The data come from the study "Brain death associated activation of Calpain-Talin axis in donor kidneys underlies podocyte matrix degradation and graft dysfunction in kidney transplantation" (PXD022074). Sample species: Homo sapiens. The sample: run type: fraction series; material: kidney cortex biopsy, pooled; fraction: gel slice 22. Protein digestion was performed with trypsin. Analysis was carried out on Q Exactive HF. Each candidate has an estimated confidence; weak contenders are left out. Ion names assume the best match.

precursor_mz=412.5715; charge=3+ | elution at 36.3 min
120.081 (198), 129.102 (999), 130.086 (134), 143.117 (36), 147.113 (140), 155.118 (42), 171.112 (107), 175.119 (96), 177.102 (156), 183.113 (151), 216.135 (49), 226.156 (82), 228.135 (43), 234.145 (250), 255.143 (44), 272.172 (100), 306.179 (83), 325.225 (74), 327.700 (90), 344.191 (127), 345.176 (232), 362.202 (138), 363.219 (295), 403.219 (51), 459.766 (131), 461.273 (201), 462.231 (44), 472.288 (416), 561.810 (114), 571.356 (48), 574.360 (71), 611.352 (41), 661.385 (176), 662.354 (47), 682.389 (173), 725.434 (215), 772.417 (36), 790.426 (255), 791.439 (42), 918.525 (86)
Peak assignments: 129.102 -> y1-H2O; 790.426 -> y7; 234.145 -> y2; 345.176 -> y3-NH3; 461.273 -> y4; 120.081 -> immonium F; 661.385 -> y6; 147.113 -> y1; 362.202 -> y3; 130.086 -> y1-NH3; 459.766 -> y8++; 344.191 -> y3-H2O; 561.810 -> y10++; 171.112 -> b2; 918.525 -> y8; 574.360 -> y5; 216.135 -> y2-H2O; 662.354 -> b6; 462.231 -> internal-GFKE; 228.135 -> internal-VQ; 143.117 -> a2; 772.417 -> y7-H2O
Proposed sequence: LGFKESLVQSK
Estimated probability: 0.99
Lower-ranked matches: nothing close
Calculated monoisotopic mass: 1234.6921 Da; Bond coverage: 10 of 10; Protein: Protein FAM210B, mitochondrial (FAM210B, Q96KR6); Organism: Homo sapiens